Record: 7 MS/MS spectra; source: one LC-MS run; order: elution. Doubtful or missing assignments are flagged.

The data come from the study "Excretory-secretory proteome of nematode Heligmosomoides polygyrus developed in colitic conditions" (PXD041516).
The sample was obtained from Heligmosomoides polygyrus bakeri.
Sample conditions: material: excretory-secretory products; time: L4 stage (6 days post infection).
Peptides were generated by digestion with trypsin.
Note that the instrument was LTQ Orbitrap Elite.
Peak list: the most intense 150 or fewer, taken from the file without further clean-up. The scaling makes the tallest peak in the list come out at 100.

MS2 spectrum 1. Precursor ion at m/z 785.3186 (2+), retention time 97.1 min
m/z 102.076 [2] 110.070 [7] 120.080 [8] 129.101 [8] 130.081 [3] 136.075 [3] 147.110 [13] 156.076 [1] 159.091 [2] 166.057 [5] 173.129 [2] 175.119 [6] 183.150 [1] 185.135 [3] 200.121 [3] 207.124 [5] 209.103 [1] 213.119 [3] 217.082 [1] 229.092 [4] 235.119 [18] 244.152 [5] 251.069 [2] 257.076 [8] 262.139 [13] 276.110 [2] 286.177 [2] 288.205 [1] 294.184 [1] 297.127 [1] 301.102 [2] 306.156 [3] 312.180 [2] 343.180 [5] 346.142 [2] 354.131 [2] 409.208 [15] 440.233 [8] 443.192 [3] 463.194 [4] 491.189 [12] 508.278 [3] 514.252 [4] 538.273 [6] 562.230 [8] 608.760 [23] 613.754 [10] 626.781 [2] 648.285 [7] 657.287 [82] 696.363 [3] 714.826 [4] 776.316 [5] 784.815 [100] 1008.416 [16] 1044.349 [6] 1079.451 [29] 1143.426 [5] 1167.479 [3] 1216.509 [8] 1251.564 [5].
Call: [+26.0157]-DDPHAC[+45.9877]YSTVFDK
Confidence in the match: 0.85
Peak labels: imm(H) 110.070, imm(F) 120.080, y(1)-H2O+ 129.101, imm(Y) 136.075, PH-CO internal 207.124, HA internal 209.103, PH internal 235.119, b(2)+ 257.076, y(2)+ 262.139, PHA internal 306.156, b(3)+ 354.131, y(3)+ 409.208, a(4)+ 463.194, b(4)+ 491.189, y(4)+ 508.278, b(5)+ 562.230, y(10)++ 608.760, y(11)-H2O++ 648.285, y(11)++ 657.287, y(6)+ 696.363, p-H2O++ 776.316, y(8)+ 1008.416, b(9)-H2O+ 1044.349, y(9)+ 1079.451, b(10)-H2O+ 1143.426, y(10)+ 1216.509

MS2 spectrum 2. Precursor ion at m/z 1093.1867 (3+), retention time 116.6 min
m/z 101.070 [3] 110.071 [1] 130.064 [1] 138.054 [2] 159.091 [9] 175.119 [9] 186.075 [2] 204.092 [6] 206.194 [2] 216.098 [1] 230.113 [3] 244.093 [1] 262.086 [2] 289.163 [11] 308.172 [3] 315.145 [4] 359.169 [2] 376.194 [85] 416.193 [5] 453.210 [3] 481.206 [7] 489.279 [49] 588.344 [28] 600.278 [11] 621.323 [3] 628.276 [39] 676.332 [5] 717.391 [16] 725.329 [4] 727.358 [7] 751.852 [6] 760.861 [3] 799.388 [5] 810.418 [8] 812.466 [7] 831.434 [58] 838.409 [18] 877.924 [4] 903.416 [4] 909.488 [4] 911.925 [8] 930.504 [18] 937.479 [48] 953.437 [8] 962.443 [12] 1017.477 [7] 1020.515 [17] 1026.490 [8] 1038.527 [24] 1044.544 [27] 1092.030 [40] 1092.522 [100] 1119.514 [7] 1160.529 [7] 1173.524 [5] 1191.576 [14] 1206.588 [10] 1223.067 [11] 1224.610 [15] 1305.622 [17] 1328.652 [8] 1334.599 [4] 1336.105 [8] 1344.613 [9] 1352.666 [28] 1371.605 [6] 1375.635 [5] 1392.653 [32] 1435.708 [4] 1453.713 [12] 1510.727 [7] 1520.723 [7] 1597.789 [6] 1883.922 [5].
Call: LDDHFPLVTWQTGSGTQSNM[+15.9949]NVNEVISNR selected as M+2
Confidence in the match: 0.99
Peak labels: imm(Q) 101.070, imm(H) 110.071, imm(W) 159.091, y(1)+ 175.119, QS internal 216.098, QT internal 230.113, NE internal 244.093, NM[+15.9949] internal 262.086, y(2)+ 289.163, WQ internal 315.145, y(3)-NH3+ 359.169, y(3)+ 376.194, TWQ internal 416.193, a(4)+ 453.210, b(4)+ 481.206, y(4)+ 489.279, y(5)+ 588.344, a(5)+ 600.278, b(5)+ 628.276, y(6)+ 717.391, b(6)+ 725.329, b(12)++ 727.358, y(13)-H2O++ 751.852, y(13)++ 760.861, b(14)++ 799.388, a(7)+ 810.418, y(7)+ 831.434, b(7)+ 838.409, y(17)-NH3++ 903.416, a(8)+ 909.488, y(17)++ 911.925, y(8)+ 930.504, b(8)+ 937.479, y(18)-H2O++ 953.437, y(18)++ 962.443, y(19)-H2O++ 1017.477, b(9)-H2O+ 1020.515, y(19)++ 1026.490, b(9)+ 1038.527, y(9)+ 1044.544, p+++ 1092.522, y(20)++ 1119.514, b(21)++ 1173.524, y(10)+ 1191.576, b(10)-H2O+ 1206.588, b(22)++ 1223.067, b(10)+ 1224.610, y(11)+ 1305.622, y(12)-CH4SO+ 1328.652, b(24)-NH3++ 1336.105, b(24)++ 1344.613, b(11)+ 1352.666, y(12)-NH3+ 1375.635, y(12)+ 1392.653, b(12)-H2O+ 1435.708, b(12)+ 1453.713, b(13)+ 1510.727, y(13)+ 1520.723, b(14)+ 1597.789, b(17)+ 1883.922

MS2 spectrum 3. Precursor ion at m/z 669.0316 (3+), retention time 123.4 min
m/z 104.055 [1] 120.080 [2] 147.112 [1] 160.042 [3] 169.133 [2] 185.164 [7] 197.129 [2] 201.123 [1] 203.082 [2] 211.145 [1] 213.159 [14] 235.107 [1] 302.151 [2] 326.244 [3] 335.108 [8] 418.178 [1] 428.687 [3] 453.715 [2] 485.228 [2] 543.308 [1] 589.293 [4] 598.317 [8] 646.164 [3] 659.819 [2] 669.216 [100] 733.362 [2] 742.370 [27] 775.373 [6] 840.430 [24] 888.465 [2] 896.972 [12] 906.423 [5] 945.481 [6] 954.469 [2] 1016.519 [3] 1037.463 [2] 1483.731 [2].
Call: VILPVPAFN[+0.9840]VINGGSHAGNK
Confidence in the match: 0.60
Runners-up: VILPVPAFNVIN[+0.9840]GGSHAGNK - 0.15; VILPVPAFNVINGGSHAGN[+0.9840]K - 0.05
Peak labels, taking the likeliest candidate: imm(F) 120.080, y(1)+ 147.112, PV-CO internal 169.133, a(2)+ 185.164, PV internal 197.129, LP internal 211.145, b(2)+ 213.159, b(3)+ 326.244, y(18)+++ 598.317, y(15)-H2O++ 733.362, y(15)++ 742.370, y(17)++ 840.430, y(18)-NH3++ 888.465, y(18)++ 896.972, y(10)+ 954.469, y(15)+ 1483.731

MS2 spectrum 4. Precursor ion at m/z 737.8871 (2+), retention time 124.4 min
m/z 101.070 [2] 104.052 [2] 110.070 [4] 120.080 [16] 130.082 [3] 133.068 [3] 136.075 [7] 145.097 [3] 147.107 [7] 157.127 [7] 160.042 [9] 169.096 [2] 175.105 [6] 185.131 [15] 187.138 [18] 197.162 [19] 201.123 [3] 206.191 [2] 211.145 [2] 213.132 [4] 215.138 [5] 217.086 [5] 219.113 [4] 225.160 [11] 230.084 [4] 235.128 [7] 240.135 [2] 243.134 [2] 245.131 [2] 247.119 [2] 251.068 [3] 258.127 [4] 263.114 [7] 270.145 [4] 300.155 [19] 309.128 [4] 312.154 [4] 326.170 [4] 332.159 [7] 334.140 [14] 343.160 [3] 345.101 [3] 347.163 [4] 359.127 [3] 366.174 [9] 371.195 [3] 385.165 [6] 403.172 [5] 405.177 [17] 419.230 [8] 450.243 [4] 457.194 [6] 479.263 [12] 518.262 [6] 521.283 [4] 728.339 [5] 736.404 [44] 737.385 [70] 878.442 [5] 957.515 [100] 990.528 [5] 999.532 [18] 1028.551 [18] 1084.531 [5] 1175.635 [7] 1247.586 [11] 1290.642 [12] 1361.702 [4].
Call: IADFAPEVAWVTR
Confidence in the match: 0.75
Peak labels: imm(F) 120.080, b(2)+ 185.131, b(3)+ 300.155, PEV internal 326.170, ADF internal 334.140, ADFA internal 405.177, y(8)++ 479.263, b(5)+ 518.262, y(8)+ 957.515, y(9)+ 1028.551, y(10)+ 1175.635, y(11)+ 1290.642, y(12)+ 1361.702

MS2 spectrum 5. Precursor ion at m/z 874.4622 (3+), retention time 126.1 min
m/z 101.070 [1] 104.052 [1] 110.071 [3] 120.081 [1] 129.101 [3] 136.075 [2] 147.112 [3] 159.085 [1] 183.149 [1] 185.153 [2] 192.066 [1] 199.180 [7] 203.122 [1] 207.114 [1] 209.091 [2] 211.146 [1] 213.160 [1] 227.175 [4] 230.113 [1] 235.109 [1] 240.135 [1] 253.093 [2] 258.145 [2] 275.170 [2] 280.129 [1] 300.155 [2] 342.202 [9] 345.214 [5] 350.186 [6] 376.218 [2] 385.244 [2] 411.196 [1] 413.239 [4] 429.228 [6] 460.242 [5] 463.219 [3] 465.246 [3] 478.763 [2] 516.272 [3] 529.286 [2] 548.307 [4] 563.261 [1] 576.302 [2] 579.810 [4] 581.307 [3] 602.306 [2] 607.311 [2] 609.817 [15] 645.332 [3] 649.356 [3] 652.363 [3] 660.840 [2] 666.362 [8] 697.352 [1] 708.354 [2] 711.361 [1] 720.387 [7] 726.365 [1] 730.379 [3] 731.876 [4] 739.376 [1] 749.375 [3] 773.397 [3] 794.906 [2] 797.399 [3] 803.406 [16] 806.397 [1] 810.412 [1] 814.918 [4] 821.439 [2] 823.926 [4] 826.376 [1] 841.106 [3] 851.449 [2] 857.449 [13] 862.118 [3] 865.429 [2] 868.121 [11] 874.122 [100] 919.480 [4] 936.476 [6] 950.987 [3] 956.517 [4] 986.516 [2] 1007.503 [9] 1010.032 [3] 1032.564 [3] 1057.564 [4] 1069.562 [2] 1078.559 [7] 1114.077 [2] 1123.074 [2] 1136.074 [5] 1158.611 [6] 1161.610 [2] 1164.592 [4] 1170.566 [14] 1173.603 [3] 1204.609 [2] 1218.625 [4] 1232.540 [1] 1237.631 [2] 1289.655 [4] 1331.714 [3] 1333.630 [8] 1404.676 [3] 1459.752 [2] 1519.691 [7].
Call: VIHDHFGIIEGLMTTVHATTATQK selected as M+1
Confidence in the match: 0.90
Peak labels: imm(Q) 101.070, imm(M) 104.052, imm(H) 110.071, imm(F) 120.081, y(1)-H2O+ 129.101, y(1)+ 147.112, II-CO internal 199.180, b(2)+ 213.160, II internal 227.175, TQ internal 230.113, HD internal 253.093, y(2)-NH3+ 258.145, y(2)+ 275.170, IEG internal 300.155, y(3)+ 376.218, HATT internal 411.196, GIIE internal 413.239, y(8)++ 429.228, b(8)++ 460.242, b(4)+ 465.246, y(9)++ 478.763, y(10)++ 529.286, y(5)+ 548.307, y(11)++ 579.810, b(10)++ 581.307, b(5)+ 602.306, b(11)++ 609.817, y(12)++ 645.332, y(6)+ 649.356, b(12)++ 666.362, y(7)+ 720.387, y(14)++ 730.379, b(13)++ 731.876, b(6)+ 749.375, b(14)-H2O++ 773.397, y(15)++ 794.906, y(22)+++ 803.406, b(7)+ 806.397, b(15)-H2O++ 823.926, y(23)+++ 841.106, y(16)++ 851.449, y(8)+ 857.449, p-H2O+++ 868.121, p+++ 874.122, b(8)+ 919.480, b(17)++ 950.987, y(9)+ 956.517, b(18)++ 986.516, y(19)++ 1010.032, b(9)+ 1032.564, y(10)+ 1057.564, y(20)-H2O++ 1069.562, y(20)++ 1078.559, b(21)-H2O++ 1114.077, b(21)++ 1123.074, y(21)++ 1136.074, y(11)+ 1158.611, b(10)+ 1161.610, b(22)-H2O++ 1164.592, b(22)++ 1173.603, y(22)++ 1204.609, b(11)+ 1218.625, b(23)++ 1237.631, y(12)+ 1289.655, b(12)+ 1331.714, y(14)+ 1459.752

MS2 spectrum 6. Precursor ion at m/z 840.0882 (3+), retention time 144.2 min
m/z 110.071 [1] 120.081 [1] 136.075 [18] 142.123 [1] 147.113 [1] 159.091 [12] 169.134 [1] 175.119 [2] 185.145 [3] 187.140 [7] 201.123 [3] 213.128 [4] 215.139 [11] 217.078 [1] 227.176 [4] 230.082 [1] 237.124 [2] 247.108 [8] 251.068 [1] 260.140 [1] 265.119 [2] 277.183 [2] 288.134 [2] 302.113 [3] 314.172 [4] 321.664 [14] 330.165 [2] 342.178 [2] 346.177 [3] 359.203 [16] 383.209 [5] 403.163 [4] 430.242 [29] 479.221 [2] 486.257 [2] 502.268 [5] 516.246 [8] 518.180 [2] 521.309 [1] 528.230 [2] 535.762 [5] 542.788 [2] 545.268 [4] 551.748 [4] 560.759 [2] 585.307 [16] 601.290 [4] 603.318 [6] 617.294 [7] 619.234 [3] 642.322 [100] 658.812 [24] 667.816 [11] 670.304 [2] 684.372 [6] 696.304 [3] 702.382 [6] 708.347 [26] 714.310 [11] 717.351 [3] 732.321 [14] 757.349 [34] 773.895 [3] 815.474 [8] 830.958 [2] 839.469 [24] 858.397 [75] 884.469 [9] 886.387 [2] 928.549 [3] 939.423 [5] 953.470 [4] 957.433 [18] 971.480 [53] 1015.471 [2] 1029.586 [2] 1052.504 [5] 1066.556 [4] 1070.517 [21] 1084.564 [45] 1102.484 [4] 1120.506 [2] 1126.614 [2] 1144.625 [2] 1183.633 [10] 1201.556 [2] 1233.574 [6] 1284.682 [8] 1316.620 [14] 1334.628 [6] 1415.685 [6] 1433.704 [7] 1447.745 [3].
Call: LTWDSEPGALYTVILTDPDAPSR selected as M+1
Confidence in the match: 0.99
Peak labels: imm(Y) 136.075, imm(W) 159.091, y(1)+ 175.119, TV internal 201.123, b(2)+ 215.139, IL internal 227.176, YT-CO internal 237.124, YT-H2O internal 247.108, TW-CO internal 260.140, YT internal 265.119, TW internal 288.134, WD internal 302.113, y(6)++ 321.664, LTD internal 330.165, y(3)-NH3+ 342.178, y(3)+ 359.203, b(3)-H2O+ 383.209, TWD internal 403.163, y(4)+ 430.242, PGALY internal 502.268, b(4)+ 516.246, y(10)++ 542.788, y(5)+ 545.268, PGALYT internal 603.318, y(6)+ 642.322, b(6)-H2O+ 714.310, b(6)+ 732.321, y(7)+ 757.349, y(8)+ 858.397, y(17)-H2O++ 884.469, b(8)+ 886.387, b(9)-H2O+ 939.423, y(9)-H2O+ 953.470, b(9)+ 957.433, y(9)+ 971.480, b(10)-H2O+ 1052.504, y(10)-H2O+ 1066.556, b(10)+ 1070.517, y(10)+ 1084.564, y(11)+ 1183.633, b(11)+ 1233.574, y(12)+ 1284.682, b(12)-H2O+ 1316.620, b(12)+ 1334.628, b(13)-H2O+ 1415.685, b(13)+ 1433.704, y(13)+ 1447.745

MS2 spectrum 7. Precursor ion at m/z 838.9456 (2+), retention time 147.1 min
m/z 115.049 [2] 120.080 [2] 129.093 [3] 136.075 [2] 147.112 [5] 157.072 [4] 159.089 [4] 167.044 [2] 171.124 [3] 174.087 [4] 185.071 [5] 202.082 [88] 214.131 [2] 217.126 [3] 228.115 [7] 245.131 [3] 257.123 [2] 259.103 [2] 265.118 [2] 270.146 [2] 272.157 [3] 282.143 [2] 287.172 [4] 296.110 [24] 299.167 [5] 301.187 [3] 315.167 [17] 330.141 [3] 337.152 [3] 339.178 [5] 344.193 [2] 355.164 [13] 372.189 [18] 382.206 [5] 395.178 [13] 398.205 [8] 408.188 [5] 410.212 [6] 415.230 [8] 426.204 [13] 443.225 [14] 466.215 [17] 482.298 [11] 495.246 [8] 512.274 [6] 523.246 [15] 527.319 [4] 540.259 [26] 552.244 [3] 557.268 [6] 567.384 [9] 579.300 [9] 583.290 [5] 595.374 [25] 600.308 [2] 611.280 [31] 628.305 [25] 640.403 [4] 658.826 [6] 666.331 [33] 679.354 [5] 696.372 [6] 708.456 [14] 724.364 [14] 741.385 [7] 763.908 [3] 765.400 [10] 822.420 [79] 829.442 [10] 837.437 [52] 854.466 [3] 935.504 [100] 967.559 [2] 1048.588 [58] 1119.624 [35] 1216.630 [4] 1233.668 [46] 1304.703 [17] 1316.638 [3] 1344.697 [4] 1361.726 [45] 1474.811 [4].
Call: SNLGANAILGVSLAVC[+45.9877]K selected as M+1
Confidence in the match: 0.99
Peak labels: y(1)+ 147.112, a(2)+ 174.087, b(2)+ 202.082, ANA internal 257.123, a(3)+ 287.172, y(2)+ 296.110, b(3)+ 315.167, a(4)+ 344.193, b(4)-NH3+ 355.164, b(4)+ 372.189, y(3)+ 395.178, a(5)+ 415.230, b(5)+ 443.225, y(4)+ 466.215, b(6)+ 557.268, y(5)+ 579.300, a(7)+ 600.308, b(7)-NH3+ 611.280, b(7)+ 628.305, y(6)+ 666.331, b(8)-NH3+ 724.364, b(8)+ 741.385, y(7)+ 765.400, y(8)+ 822.420, p-H2O++ 829.442, b(9)+ 854.466, y(9)+ 935.504, y(10)+ 1048.588, y(11)+ 1119.624, y(12)+ 1233.668, y(13)+ 1304.703, y(14)-NH3+ 1344.697, y(14)+ 1361.726, y(15)+ 1474.811